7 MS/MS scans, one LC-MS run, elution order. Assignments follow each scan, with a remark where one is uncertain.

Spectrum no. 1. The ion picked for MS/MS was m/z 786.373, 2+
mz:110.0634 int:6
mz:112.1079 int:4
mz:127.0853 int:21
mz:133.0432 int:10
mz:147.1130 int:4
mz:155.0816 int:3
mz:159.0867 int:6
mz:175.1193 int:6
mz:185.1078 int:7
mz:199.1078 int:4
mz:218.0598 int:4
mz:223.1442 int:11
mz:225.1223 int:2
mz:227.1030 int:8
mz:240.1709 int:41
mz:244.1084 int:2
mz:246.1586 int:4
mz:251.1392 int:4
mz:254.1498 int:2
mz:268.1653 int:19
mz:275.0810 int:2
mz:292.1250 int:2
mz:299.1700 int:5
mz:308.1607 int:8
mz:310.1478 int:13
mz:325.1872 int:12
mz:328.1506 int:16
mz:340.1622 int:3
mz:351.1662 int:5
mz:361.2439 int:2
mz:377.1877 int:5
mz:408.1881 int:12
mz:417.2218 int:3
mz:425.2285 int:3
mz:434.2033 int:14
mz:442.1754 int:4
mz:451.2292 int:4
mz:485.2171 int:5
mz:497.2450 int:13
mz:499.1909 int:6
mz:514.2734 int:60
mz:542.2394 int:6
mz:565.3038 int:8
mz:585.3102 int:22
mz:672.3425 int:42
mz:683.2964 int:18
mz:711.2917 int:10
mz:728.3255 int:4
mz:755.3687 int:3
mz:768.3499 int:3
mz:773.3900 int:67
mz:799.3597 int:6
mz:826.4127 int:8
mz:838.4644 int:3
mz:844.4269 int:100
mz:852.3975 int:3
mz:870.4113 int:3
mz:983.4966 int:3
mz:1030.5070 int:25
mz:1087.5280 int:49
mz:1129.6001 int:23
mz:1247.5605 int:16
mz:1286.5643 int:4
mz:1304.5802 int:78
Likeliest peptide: [Delta:H(2)C(2)]-QLGC[Carbamidomethyl]GWATSAPGNAR (high)
Mods: an acetaldehyde adduct on the N-terminus and carbamidomethylation on C4 | Backbone bonds with an ion: 13 of 14 | Taxon: Homo sapiens
Matched peaks:
m/z 127.0853: a1
m/z 133.0432: Imm-C(cam)
m/z 155.0816: b1
m/z 175.1193: y1
m/z 218.0598: int. GC[Carbamidomethyl]
m/z 240.1709: a2
m/z 244.1084: int. GW
m/z 246.1586: y2
m/z 251.1392: b2-NH3
m/z 268.1653: b2
m/z 275.0810: int. GC[Carbamidomethyl]G
m/z 308.1607: b3-NH3
m/z 325.1872: b3
m/z 340.1622: int. APGN
m/z 417.2218: y4
m/z 485.2171: b4
m/z 497.2450: y5-NH3
m/z 514.2734: y5
m/z 542.2394: b5
m/z 585.3102: y6
m/z 672.3425: y7
m/z 711.2917: b6-NH3
m/z 728.3255: b6
m/z 773.3900: y8
m/z 799.3597: b7
m/z 826.4127: y9-H2O
m/z 844.4269: y9
m/z 1030.5070: y10
m/z 1087.5280: y11
m/z 1247.5605: y12
m/z 1286.5643: y13-H2O
m/z 1304.5802: y13

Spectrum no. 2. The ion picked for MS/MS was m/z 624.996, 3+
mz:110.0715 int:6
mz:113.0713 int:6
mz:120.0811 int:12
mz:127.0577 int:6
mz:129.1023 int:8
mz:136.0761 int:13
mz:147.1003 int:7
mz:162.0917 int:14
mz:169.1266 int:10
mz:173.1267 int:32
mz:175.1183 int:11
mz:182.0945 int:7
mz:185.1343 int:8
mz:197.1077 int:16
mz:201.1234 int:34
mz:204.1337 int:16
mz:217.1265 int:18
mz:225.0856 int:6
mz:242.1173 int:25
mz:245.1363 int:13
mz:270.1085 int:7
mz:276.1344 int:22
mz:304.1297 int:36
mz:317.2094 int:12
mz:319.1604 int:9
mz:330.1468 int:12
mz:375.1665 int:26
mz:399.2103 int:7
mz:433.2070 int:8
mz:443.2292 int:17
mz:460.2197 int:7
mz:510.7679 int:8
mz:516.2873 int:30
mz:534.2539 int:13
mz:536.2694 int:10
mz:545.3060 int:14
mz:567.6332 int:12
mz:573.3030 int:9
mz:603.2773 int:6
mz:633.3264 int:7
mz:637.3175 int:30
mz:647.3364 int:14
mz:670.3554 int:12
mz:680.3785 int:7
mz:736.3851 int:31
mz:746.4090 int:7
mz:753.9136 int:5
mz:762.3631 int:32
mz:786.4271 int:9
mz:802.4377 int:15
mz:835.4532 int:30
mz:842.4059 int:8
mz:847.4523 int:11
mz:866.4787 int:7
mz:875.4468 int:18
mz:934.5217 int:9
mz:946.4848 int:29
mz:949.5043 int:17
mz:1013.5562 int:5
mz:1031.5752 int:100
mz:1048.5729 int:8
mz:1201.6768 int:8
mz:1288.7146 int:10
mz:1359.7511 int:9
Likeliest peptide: [Carbamidomethyl]-DPPFASGLPVVVTHSHR (low); or D[Carbamidomethyl]PPFASGLPVVVTHSHR (very low)
These differ only in where the modification sits.
Matched peaks under the best match:
m/z 110.0715: Imm-H
m/z 120.0811: Imm-F
m/z 175.1183: y1
m/z 270.1085: b2
m/z 319.1604: y5++
m/z 399.2103: y3
m/z 460.2197: int. PFASG
m/z 516.2873: y9++
m/z 536.2694: y4
m/z 573.3030: int. PFASGL
m/z 637.3175: y5
m/z 680.3785: y13++
m/z 736.3851: y6
m/z 753.9136: y14++
m/z 802.4377: y15++
m/z 835.4532: y7
m/z 842.4059: b8
m/z 934.5217: y8
m/z 1013.5562: y9-H2O
m/z 1031.5752: y9
m/z 1201.6768: y11
m/z 1288.7146: y12
m/z 1359.7511: y13

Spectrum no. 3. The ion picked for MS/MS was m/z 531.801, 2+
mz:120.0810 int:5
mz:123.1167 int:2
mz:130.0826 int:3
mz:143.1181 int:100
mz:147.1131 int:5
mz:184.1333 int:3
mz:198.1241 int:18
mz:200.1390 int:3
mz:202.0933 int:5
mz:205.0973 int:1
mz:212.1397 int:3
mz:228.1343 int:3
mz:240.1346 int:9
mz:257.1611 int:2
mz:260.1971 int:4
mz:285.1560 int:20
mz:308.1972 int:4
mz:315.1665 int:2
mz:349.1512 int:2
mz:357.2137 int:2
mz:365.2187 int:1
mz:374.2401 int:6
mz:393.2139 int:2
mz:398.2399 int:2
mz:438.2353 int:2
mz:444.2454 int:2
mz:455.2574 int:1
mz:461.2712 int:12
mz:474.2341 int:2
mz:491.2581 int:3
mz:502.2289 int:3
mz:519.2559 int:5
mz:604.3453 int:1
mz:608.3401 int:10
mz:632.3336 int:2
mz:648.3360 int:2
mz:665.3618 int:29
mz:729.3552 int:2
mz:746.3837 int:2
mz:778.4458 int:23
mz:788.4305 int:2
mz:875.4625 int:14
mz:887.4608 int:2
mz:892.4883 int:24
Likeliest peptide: [Carbamidomethyl]-INLGFSNLK (high)
Mods: carbamidomethylation on the N-terminus | Backbone bonds with an ion: 8 of 8 | Taxon: Homo sapiens
Matched peaks:
m/z 120.0810: Imm-F
m/z 143.1181: a1
m/z 147.1131: y1
m/z 200.1390: int. NL-CO
m/z 205.0973: int. GF
m/z 228.1343: int. NL
m/z 257.1611: a2
m/z 260.1971: y2
m/z 285.1560: b2
m/z 315.1665: int. SNL
m/z 349.1512: int. FSN
m/z 357.2137: y3-NH3
m/z 374.2401: y3
m/z 398.2399: b3
m/z 438.2353: b4-NH3
m/z 444.2454: y4-NH3
m/z 455.2574: b4
m/z 461.2712: y4
m/z 608.3401: y5
m/z 648.3360: y6-NH3
m/z 665.3618: y6
m/z 778.4458: y7
m/z 875.4625: y8-NH3
m/z 892.4883: y8

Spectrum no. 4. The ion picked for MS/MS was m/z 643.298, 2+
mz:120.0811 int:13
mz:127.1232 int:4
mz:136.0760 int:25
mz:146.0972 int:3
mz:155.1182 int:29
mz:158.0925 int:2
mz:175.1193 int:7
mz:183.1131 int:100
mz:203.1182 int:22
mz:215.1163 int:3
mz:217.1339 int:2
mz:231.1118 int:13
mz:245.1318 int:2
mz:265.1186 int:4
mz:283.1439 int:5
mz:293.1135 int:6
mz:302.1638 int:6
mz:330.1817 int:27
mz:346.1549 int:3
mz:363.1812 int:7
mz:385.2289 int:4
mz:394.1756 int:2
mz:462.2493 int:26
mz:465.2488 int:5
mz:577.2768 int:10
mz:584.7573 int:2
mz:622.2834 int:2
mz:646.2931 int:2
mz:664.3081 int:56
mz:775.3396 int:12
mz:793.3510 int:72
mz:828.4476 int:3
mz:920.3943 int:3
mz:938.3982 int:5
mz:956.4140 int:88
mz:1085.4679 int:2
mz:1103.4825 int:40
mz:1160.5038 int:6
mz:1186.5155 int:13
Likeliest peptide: [Delta:H(2)C(2)]-VGFYESDVMGR (high)
Mods: an acetaldehyde adduct on the N-terminus | Backbone bonds with an ion: 9 of 10 | Taxon: Homo sapiens
Matched peaks:
m/z 120.0811: Imm-F
m/z 136.0760: Imm-Y
m/z 155.1182: a2
m/z 158.0925: y1-NH3
m/z 175.1193: y1
m/z 183.1131: b2
m/z 215.1163: y2-NH3
m/z 265.1186: int. YE-CO
m/z 293.1135: int. YE
m/z 330.1817: b3
m/z 346.1549: y3-NH3
m/z 363.1812: y3
m/z 462.2493: y4
m/z 577.2768: y5
m/z 622.2834: b5
m/z 646.2931: y6-H2O
m/z 664.3081: y6
m/z 775.3396: y7-H2O
m/z 793.3510: y7
m/z 938.3982: y8-H2O
m/z 956.4140: y8
m/z 1085.4679: y9-H2O
m/z 1103.4825: y9
m/z 1160.5038: y10

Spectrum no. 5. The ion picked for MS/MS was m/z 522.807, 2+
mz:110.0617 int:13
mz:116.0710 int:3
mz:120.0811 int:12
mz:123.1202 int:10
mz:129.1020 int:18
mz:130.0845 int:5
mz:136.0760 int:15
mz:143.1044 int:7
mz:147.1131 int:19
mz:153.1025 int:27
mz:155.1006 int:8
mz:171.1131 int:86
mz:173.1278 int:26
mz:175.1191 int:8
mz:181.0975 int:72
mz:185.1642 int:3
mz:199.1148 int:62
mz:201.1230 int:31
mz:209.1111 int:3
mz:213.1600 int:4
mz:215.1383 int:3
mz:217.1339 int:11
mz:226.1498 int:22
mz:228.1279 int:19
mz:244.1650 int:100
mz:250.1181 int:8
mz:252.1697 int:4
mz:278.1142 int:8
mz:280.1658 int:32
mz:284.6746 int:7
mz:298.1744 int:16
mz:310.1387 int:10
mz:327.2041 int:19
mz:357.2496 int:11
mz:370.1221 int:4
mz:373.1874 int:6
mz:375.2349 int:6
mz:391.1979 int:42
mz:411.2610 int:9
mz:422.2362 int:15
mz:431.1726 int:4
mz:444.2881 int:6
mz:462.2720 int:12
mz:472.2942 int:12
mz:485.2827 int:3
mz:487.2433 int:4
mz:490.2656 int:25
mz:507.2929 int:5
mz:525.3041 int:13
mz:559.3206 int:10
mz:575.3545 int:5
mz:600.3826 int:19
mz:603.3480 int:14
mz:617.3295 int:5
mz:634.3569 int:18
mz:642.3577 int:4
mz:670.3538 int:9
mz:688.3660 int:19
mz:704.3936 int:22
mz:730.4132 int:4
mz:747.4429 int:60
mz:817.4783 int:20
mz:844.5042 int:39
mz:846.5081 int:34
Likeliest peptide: [Delta:H(2)C(2)]-ATVLNYLPK (high)
Mods: an acetaldehyde adduct on the N-terminus | Backbone bonds with an ion: 7 of 8
Matched peaks:
m/z 129.1020: y1-H2O
m/z 130.0845: y1-NH3
m/z 136.0760: Imm-Y
m/z 147.1131: y1
m/z 171.1131: a2
m/z 173.1278: int. TV-CO
m/z 181.0975: b2-H2O
m/z 185.1642: int. VL-CO
m/z 201.1230: int. TV
m/z 213.1600: int. VL
m/z 244.1650: y2
m/z 250.1181: int. NY-CO
m/z 278.1142: int. NY
m/z 280.1658: b3-H2O
m/z 298.1744: b3
m/z 327.2041: int. VLN
m/z 357.2496: y3
m/z 391.1979: int. LNY
m/z 411.2610: b4
m/z 490.2656: int. VLNY
m/z 507.2929: b5-H2O
m/z 525.3041: b5
m/z 617.3295: y5-NH3
m/z 634.3569: y5
m/z 670.3538: b6-H2O
m/z 688.3660: b6
m/z 730.4132: y6-NH3
m/z 747.4429: y6
m/z 846.5081: y7

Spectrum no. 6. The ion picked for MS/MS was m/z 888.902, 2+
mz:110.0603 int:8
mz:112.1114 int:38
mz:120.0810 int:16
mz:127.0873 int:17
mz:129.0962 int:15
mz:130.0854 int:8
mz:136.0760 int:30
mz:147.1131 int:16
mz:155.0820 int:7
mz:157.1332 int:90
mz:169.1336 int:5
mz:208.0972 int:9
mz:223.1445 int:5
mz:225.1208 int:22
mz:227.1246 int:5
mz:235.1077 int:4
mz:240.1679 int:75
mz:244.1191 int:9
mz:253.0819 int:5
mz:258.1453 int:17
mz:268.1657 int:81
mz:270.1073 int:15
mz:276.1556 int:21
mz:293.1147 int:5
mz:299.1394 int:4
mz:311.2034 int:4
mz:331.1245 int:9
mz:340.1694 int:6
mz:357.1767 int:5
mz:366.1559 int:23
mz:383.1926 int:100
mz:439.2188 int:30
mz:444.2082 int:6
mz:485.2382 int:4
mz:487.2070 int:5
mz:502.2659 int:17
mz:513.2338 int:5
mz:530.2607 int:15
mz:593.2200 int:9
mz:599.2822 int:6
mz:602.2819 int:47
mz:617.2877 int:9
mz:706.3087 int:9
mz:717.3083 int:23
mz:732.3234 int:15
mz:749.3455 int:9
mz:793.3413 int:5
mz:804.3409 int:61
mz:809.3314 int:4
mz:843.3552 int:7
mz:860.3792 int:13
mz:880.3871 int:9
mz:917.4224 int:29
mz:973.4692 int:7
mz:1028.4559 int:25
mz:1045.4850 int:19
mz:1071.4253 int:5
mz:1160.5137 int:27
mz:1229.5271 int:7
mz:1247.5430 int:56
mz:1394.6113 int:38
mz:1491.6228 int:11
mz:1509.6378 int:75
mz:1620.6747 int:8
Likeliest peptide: [Delta:H(2)C(2)]-LQDFSDQLSDYYEK (high)
Mods: an acetaldehyde adduct on the N-terminus | Backbone bonds with an ion: 12 of 13 | Taxon: Homo sapiens
Matched peaks:
m/z 112.1114: a1
m/z 120.0810: Imm-F
m/z 130.0854: y1-NH3
m/z 136.0760: Imm-Y
m/z 147.1131: y1
m/z 235.1077: int. FS
m/z 240.1679: a2
m/z 258.1453: y2-H2O
m/z 268.1657: b2
m/z 276.1556: y2
m/z 293.1147: int. YE
m/z 331.1245: int. SDQ
m/z 357.1767: int. DQL
m/z 383.1926: b3
m/z 439.2188: y3
m/z 444.2082: int. SDQL
m/z 502.2659: a4
m/z 513.2338: b4-NH3
m/z 530.2607: b4
m/z 599.2822: b5-H2O
m/z 602.2819: y4
m/z 617.2877: b5
m/z 717.3083: y5
m/z 732.3234: b6
m/z 804.3409: y6
m/z 843.3552: b7-NH3
m/z 860.3792: b7
m/z 880.3871: precursor-NH3++
m/z 917.4224: y7
m/z 973.4692: b8
m/z 1028.4559: y8-NH3
m/z 1045.4850: y8
m/z 1160.5137: y9
m/z 1229.5271: y10-H2O
m/z 1247.5430: y10
m/z 1394.6113: y11
m/z 1491.6228: y12-H2O
m/z 1509.6378: y12
m/z 1620.6747: y13-NH3

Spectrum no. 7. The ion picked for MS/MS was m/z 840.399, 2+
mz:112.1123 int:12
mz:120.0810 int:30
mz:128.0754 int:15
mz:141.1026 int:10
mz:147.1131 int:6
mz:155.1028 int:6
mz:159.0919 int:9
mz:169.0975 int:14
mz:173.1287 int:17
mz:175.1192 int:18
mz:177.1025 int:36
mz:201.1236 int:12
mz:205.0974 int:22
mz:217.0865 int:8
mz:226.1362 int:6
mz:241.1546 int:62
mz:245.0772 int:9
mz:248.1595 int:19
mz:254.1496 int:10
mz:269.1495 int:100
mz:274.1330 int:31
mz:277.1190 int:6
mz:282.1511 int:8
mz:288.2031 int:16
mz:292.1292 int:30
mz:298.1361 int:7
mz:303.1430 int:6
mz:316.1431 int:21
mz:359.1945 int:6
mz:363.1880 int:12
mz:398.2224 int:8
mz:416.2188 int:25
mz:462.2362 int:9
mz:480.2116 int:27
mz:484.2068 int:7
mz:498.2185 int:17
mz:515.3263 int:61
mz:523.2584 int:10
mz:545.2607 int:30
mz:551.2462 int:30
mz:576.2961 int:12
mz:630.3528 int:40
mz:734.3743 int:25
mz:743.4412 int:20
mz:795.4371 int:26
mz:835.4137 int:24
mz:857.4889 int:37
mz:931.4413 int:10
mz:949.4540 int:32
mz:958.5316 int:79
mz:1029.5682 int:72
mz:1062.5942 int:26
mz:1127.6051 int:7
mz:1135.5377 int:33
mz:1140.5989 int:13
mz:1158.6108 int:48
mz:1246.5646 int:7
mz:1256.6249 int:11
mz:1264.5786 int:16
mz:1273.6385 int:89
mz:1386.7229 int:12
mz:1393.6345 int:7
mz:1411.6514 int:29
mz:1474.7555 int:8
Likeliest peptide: [Delta:H(2)C(2)]-IEFEWNTGTNVDTK (high)
Mods: an acetaldehyde adduct on the N-terminus | Backbone bonds with an ion: 10 of 13 | Taxon: Homo sapiens
Matched peaks:
m/z 112.1123: a1
m/z 120.0810: Imm-F
m/z 147.1131: y1
m/z 159.0919: Imm-W
m/z 241.1546: a2
m/z 248.1595: y2
m/z 269.1495: b2
m/z 363.1880: y3
m/z 416.2188: b3
m/z 545.2607: b4
m/z 576.2961: y5
m/z 734.3743: y7
m/z 835.4137: y8
m/z 931.4413: y9-H2O
m/z 949.4540: y9
m/z 1135.5377: y10
m/z 1246.5646: y11-H2O
m/z 1264.5786: y11
m/z 1393.6345: y12-H2O
m/z 1411.6514: y12

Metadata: This sample is of Homo sapiens origin. Experimental condition: material: amniotic fluid. The digesting enzyme was trypsin. The data come from Orbitrap Exploris 480.